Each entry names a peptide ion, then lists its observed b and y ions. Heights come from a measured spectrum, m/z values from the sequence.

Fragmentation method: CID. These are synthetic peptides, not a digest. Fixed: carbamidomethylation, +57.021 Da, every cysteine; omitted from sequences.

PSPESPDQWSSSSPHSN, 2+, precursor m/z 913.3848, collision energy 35
  821.342=100.0 "y15^2"
  1328.550=24.3 "y12"
  802.333=22.0 "y8"
  803.842=20.7 "b15^2"
  847.358=16.2 "b16^2"
  988.412=14.4 "y9"
  1415.582=14.3 "y13"
  715.301=10.7 "y7"
  710.299=10.5 "b7"
  1116.470=10.4 "y10"
  838.358=9.9 "b8"
  454.204=8.8 "y4"
  1024.437=8.5 "b9"
  864.858=7.8 "y16^2"
  1372.565=6.9 "b13"
  498.219=5.1 "b5"
  411.187=4.4 "b4"
  541.237=4.2 "y5"
  1111.469=4.0 "b10"
  628.269=4.0 "y6"
  708.295=4.0 "y13^2"
  1285.533=3.8 "b12"
  357.152=2.9 "y3"
  1198.501=2.8 "b11"
  1641.678=2.2 "y15"
  664.779=1.8 "y12^2"
  1231.497=1.7 "y11"
  1544.625=0.8 "y14"
  1469.618=0.8 "b14"
  772.816=0.7 "y14^2"
  595.272=0.7 "b6"
  1606.677=0.5 "b15"
  616.252=0.4 "y11^2"
  282.145=0.3 "b3"
  1728.710=0.3 "y16"
  558.739=0.1 "y10^2"
  494.710=0.1 "y9^2"
  1693.709=0.1 "b16"

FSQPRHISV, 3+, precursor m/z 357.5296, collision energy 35
  477.251=100.0 "b8^2"
  462.257=83.8 "y8^2"
  433.735=24.1 "b7^2"
  377.193=18.5 "b6^2"
  205.118=17.4 "y2"
  118.086=11.2 "y1"
  418.741=10.6 "y7^2"
  708.415=6.4 "y6"
  308.664=6.2 "b5^2"
  235.108=6.0 "b2"
  616.320=5.5 "b5"
  753.379=4.5 "b6"
  363.166=3.8 "b3"
  455.261=1.4 "y4"
  228.134=1.3 "y4^2"
  460.219=1.3 "b4"
  306.185=0.6 "y5^2"
  611.362=0.2 "y5"
  866.463=0.1 "b7"

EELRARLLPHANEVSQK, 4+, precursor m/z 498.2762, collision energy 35
  608.352=100.0 "b10^2"
  510.611=92.8 "b13^3"
  405.903=87.7 "b10^3"
  467.597=69.3 "b12^3"
  539.822=52.7 "b9^2"
  429.582=52.0 "b11^3"
  540.309=46.5 "y14^3"
  572.644=44.7 "b15^3"
  543.634=43.1 "b14^3"
  704.357=42.9 "y6"
  461.272=35.6 "y4"
  765.413=32.7 "b13^2"
  775.394=31.5 "y7"
  590.314=27.3 "y5"
  362.203=27.0 "y3"
  814.947=24.2 "b14^2"
  599.315=20.4 "b5"
  491.296=18.1 "b8^2"
  615.331=16.5 "b16^3"
  858.463=12.7 "b15^2"
  643.870=10.9 "b11^2"
  618.341=10.3 "y11^2"
  700.891=10.2 "b12^2"
  388.201=9.9 "y7^2"
  378.212=5.9 "b6^2"
  147.113=4.8 "y1"
  505.257=4.6 "y9^2"
  327.866=3.7 "b8^3"
  488.276=3.7 "y13^3"
  352.682=3.0 "y6^2"
  456.730=2.8 "y8^2"
  275.171=2.3 "y2"
  360.217=2.1 "b9^3"
  412.563=1.5 "y11^3"
  259.092=1.3 "b2"
  372.177=1.3 "b3"
  696.391=0.8 "y12^2"
  231.140=0.8 "y4^2"
  866.502=0.7 "y15^2"
  868.500=0.6 "b7"
  981.584=0.6 "b8"
  295.661=0.6 "y5^2"
  300.161=0.5 "b5^2"
  912.453=0.4 "y8"
  731.910=0.4 "y13^2"
  755.416=0.2 "b6"
  1078.637=0.2 "b9"
  1009.506=0.2 "y9"
  931.024=0.1 "y16^2"
  304.823=0.1 "y8^3"
  290.171=0.1 "b7^3"
  922.492=0.1 "b16^2"

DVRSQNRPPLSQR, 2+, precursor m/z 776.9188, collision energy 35
  719.405=100.0 "y12^2"
  689.863=47.5 "b12^2"
  697.399=22.1 "y6"
  700.337=11.5 "b6"
  856.438=10.8 "b7"
  591.821=7.7 "y10^2"
  953.491=7.3 "b8"
  600.346=6.0 "y5"
  853.500=4.4 "y7"
  1182.634=3.6 "y10"
  582.318=3.2 "b10^2"
  625.834=2.7 "b11^2"
  586.294=2.5 "b5"
  390.210=2.3 "y3"
  503.294=2.3 "y4"
  1378.719=1.6 "b12"
  371.204=1.5 "b3"
  669.871=1.5 "y11^2"
  427.254=1.3 "y7^2"
  458.236=1.1 "b4"
  303.178=0.9 "y2"
  967.543=0.8 "y8"

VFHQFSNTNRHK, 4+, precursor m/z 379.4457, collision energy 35
  472.569=100.0 "y11^3"
  423.546=11.2 "y10^3"
  456.890=8.7 "b11^3"
  502.257=3.9 "y8^2"
  428.723=3.9 "y7^2"
  219.126=3.0 "y5^3"
  384.203=2.0 "b3"
  257.140=1.9 "y6^3"
  286.151=1.8 "y7^3"
  335.174=1.7 "y8^3"
  147.113=1.5 "y1"
  147.429=1.5 "y3^3"
  247.144=1.3 "b2"
  385.207=1.3 "y6^2"
  328.185=1.3 "y5^2"
  512.262=1.2 "b4"
  481.230=1.1 "b8^2"
  430.706=1.1 "b7^2"
  616.302=0.8 "b10^2"
  440.273=0.8 "y3"
  220.640=0.6 "y3^2"
  192.605=0.6 "b3^2"
  411.204=0.5 "b10^3"
  284.172=0.5 "y2"
  659.330=0.3 "b5"
  185.443=0.3 "y4^3"
  554.316=0.2 "y4"
  538.251=0.2 "b9^2"
  142.589=0.1 "y2^2"
  684.831=0.1 "b11^2"
  860.405=0.1 "b7"
  746.362=0.1 "b6"
  1003.507=0.1 "y8"
  856.438=0.1 "y7"
  708.350=0.1 "y11^2"

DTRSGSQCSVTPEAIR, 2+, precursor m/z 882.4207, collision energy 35
  824.907=100.0 "y15^2"
  585.336=2.8 "y5"
  1179.506=2.4 "b11"
  1405.601=2.3 "b13"
  359.240=2.2 "y3"
  686.383=2.2 "y6"
  872.484=1.9 "y8"
  1391.658=1.9 "y13"
  1589.722=1.7 "b15"
  1032.514=1.5 "y9"
  774.383=1.4 "y14^2"
  1078.458=1.2 "b10"
  1304.626=1.0 "y12"
  785.452=0.9 "y7"
  1160.573=0.6 "y10"
  696.333=0.6 "y13^2"
  1247.605=0.6 "y11"
  1476.638=0.5 "b14"
  795.365=0.3 "b15^2"
  732.327=0.3 "b7"
  979.390=0.3 "b9"
  373.183=0.3 "b3"
  738.823=0.2 "b14^2"
  892.358=0.2 "b8"
  590.257=0.2 "b11^2"
  638.783=0.2 "b12^2"
  488.283=0.2 "y4"
  288.203=0.1 "y2"
  604.269=0.1 "b6"
  460.215=0.1 "b4"
  624.306=0.1 "y11^2"
  703.304=0.1 "b13^2"
  517.237=0.1 "b5"
  1276.559=0.1 "b12"
  490.199=0.1 "b9^2"
  1547.760=0.1 "y14"

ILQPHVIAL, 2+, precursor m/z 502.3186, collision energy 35
  777.462=100.0 "y7"
  649.403=91.1 "y6"
  801.498=63.5 "b7"
  436.771=59.4 "b8^2"
  227.175=41.7 "b2"
  355.234=37.8 "b3"
  872.535=33.2 "b8"
  203.139=27.6 "y2"
  389.235=17.5 "y7^2"
  688.414=13.7 "b6"
  401.253=10.0 "b7^2"
  890.546=7.8 "y8"
  552.350=5.9 "y5"
  445.777=5.8 "y8^2"
  316.223=5.2 "y3"
  589.346=2.9 "b5"
  415.292=2.2 "y4"
  344.711=2.0 "b6^2"
  325.205=0.1 "y6^2"
  276.679=0.1 "y5^2"
  452.287=0.1 "b4"

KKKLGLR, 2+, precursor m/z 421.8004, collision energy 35
  586.404=100.0 "y5"
  714.498=63.0 "y6"
  357.753=49.7 "y6^2"
  458.309=37.1 "y4"
  345.224=30.4 "y3"
  175.119=14.6 "y1"
  257.197=12.3 "b2"
  288.203=7.9 "y2"
  385.292=7.9 "b3"
  498.376=7.1 "b4"
  668.482=5.7 "b6"
  293.705=4.2 "y5^2"
  555.398=3.3 "b5"
  278.202=1.8 "b5^2"

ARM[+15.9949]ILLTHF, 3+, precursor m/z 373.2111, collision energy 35
  517.277=100.0 "y4"
  301.178=90.6 "b5^2"
  488.265=29.0 "b4"
  357.720=24.8 "b6^2"
  404.193=20.0 "y3"
  259.142=9.0 "y4^2"
  166.086=7.8 "y1"
  244.636=7.3 "b4^2"
  630.361=5.9 "y5"
  476.773=5.8 "b8^2"
  315.684=5.7 "y5^2"
  601.349=5.5 "b5"
  303.145=3.0 "y2"
  408.244=1.5 "b7^2"
  228.146=1.0 "b2"
  188.094=0.6 "b3^2"
  445.744=0.5 "y7^2"
  202.600=0.3 "y3^2"
  375.181=0.2 "b3"
  523.794=0.1 "y8^2"
  743.445=0.1 "y6"
  714.433=0.1 "b6"